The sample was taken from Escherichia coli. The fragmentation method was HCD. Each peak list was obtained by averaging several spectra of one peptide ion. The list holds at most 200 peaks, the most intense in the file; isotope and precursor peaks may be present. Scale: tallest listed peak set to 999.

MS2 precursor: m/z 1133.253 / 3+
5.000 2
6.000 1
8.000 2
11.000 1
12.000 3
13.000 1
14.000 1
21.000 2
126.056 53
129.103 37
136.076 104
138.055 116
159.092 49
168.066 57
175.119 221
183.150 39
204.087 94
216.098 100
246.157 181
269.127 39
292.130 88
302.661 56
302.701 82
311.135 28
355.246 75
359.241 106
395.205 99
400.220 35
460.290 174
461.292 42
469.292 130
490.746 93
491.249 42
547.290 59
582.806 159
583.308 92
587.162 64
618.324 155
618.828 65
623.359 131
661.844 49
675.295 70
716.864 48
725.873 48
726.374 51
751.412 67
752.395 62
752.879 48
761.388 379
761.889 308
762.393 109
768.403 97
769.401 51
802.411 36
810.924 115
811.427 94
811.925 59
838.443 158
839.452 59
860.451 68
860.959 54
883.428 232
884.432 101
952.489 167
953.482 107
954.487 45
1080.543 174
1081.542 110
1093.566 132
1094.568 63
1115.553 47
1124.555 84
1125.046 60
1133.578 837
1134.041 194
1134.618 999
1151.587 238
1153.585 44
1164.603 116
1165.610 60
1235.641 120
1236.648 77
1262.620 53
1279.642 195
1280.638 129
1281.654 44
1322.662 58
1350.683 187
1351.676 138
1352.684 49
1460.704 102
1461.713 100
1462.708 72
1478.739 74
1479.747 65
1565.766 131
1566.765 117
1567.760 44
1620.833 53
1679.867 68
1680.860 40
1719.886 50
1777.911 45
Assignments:
- imm. Y, 136.076
- y1, 175.119
- internal SQ, 216.098
- y2, 246.157
- internal QY, 292.130
- b3, 355.246
- y3, 359.241
- internal LSQA, 400.220
- y4, 460.290
- y4 isotope, 461.292
- b4, 469.292
- b9^2+, 490.746
- b9^2+ isotope, 491.249
- b10^2+, 547.290
- b11^2+, 582.806
- b11^2+ isotope, 583.308
- b12^2+, 618.324
- b12^2+ isotope, 618.828
- y5, 623.359
- b13^2+, 661.844
- b14-H2O^2+, 716.864
- b14^2+, 725.873
- b14^2+ isotope, 726.374
- y6, 751.412
- b15-NH3^2+, 752.879
- b15^2+, 761.388
- b15^2+ isotope, 761.889
- b15^2+ 2nd isotope, 762.393
- b7, 768.403
- b7 isotope, 769.401
- b16-NH3^2+, 802.411
- b16^2+, 810.924
- b16^2+ isotope, 811.427
- b16^2+ 2nd isotope, 811.925
- y7, 838.443
- y7 isotope, 839.452
- b17^2+, 860.451
- b17^2+ isotope, 860.959
- b8, 883.428
- b8 isotope, 884.432
- y8, 952.489
- y8 isotope, 953.482
- y8 2nd isotope, 954.487
- y9, 1080.543
- y9 isotope, 1081.542
- b10, 1093.566
- b10 isotope, 1094.568
- y10, 1151.587
- b11, 1164.603
- b11 isotope, 1165.610
- b12, 1235.641
- b12 isotope, 1236.648
- y11-NH3, 1262.620
- y11, 1279.642
- y11 isotope, 1280.638
- y11 2nd isotope, 1281.654
- b13, 1322.662
- y12, 1350.683
- y12 isotope, 1351.676
- y12 2nd isotope, 1352.684
- y13, 1478.739
- y13 isotope, 1479.747
- y14, 1565.766
- y14 isotope, 1566.765
- y14 2nd isotope, 1567.760
- b16, 1620.833
- y16, 1777.911
Best hit: RVVNPSDDPIAASQAVVLSQAQAQNSQYTLAR
Conf.: firm
Mods: none; Chemical formula: C144H237N45O50; Calculated mass: 3396.7386 Da; Matched intensity: 66%; Protein: Flagellar hook-associated protein 3 (flgL, P29744); Organism: Escherichia coli; Residues the ladder does not order: R1-V3, P5-D7